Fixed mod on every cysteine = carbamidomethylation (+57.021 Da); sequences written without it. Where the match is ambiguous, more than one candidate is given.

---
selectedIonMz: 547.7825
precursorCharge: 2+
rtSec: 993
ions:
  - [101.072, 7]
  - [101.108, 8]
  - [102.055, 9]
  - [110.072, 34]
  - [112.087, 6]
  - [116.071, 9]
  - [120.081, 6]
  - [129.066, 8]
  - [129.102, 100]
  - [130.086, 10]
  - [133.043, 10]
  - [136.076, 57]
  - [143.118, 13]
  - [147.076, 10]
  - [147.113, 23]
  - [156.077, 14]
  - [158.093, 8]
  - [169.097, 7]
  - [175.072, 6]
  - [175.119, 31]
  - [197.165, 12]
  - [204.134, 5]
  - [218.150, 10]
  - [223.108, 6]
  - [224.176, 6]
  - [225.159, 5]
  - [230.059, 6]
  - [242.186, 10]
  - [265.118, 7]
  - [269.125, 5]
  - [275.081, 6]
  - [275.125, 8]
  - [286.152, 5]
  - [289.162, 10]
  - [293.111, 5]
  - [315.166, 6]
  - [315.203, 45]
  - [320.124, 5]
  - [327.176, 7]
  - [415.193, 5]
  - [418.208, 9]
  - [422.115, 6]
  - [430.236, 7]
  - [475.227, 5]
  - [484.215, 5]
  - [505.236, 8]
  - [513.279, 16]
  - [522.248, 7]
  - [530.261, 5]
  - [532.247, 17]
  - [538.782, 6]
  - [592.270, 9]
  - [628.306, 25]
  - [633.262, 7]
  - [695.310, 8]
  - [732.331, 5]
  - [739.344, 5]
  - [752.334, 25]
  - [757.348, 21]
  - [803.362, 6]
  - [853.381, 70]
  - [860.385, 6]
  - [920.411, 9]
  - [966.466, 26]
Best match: KLTGYGGEGGR
Estimated confidence: 0.99
Other possibilities: n/a
Matched intensity: 37%; Bond coverage: 9 of 10; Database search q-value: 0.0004; Neutral mass: 1093.550 Da
Fragment assignments: a1 = 101.108, imm. E = 102.055, imm. R-NH3 = 112.087, imm. Y = 136.076, y1-NH3 = 158.093, y1 = 175.119, b2-H2O = 224.176, b2-NH3 = 225.159, b2 = 242.186, y3 = 289.162, y4 = 418.208, y5 = 475.227, y6 = 532.247, precursor-H2O^2 = 538.782, y7 = 695.310, y8 = 752.334, y9 = 853.381, y10 = 966.466

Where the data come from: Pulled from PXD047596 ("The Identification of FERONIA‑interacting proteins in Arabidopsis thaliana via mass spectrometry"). The sample comes from Arabidopsis thaliana. Enzyme used for proteolysis: trypsin. Fragmentation: HCD; instrument: Q Exactive HF-X.